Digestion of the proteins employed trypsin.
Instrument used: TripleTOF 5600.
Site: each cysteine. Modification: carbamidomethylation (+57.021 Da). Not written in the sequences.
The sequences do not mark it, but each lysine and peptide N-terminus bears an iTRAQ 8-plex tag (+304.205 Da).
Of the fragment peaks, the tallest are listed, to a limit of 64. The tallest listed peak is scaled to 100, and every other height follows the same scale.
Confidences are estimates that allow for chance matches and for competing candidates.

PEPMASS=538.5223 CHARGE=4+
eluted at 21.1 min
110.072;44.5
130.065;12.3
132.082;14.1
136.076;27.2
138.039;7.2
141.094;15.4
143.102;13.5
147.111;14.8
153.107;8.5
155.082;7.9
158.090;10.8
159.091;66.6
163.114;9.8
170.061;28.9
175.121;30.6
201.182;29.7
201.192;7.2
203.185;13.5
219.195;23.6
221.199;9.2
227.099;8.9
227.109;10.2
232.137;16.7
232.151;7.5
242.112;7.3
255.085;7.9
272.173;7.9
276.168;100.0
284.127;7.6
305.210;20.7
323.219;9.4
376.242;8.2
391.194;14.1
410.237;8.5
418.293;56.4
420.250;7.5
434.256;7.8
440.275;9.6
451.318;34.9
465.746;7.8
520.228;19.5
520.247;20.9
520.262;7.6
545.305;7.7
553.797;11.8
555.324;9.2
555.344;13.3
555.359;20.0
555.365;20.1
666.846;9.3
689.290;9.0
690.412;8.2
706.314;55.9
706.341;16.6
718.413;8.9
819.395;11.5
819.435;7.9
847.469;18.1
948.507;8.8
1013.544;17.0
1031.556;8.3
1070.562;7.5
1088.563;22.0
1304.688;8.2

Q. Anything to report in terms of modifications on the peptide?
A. Negative.

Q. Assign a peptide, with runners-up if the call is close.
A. IHYETTGPEIWEDTR (99%)

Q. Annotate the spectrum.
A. imm H (110.072), imm Y (136.076), internal-GP (155.082), y1-NH3 (158.090), imm W (159.091), y1 (175.121), y2 (276.168), internal-GPE (284.127), y3 (391.194), b1 (418.293), b5-H2O²⁺ (465.746), y4 (520.228), b7²⁺ (553.797), b2 (555.359), b9²⁺ (666.846), y5-NH3 (689.290), a3 (690.412), y5 (706.314), b3 (718.413), y6 (819.395), b4 (847.469), b5 (948.507), b6-H2O (1031.556), b7-H2O (1088.563)

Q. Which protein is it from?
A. Cysteine synthase (Ahy_A03g011429, A0A445DQT8), residues 242 to 256; the same sequence is also encoded elsewhere (other genes: 1).

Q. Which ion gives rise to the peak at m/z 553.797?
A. Assignment for m/z 553.797: b7²⁺, i.e. the first 7 residues (IHYETTG), charge 2+.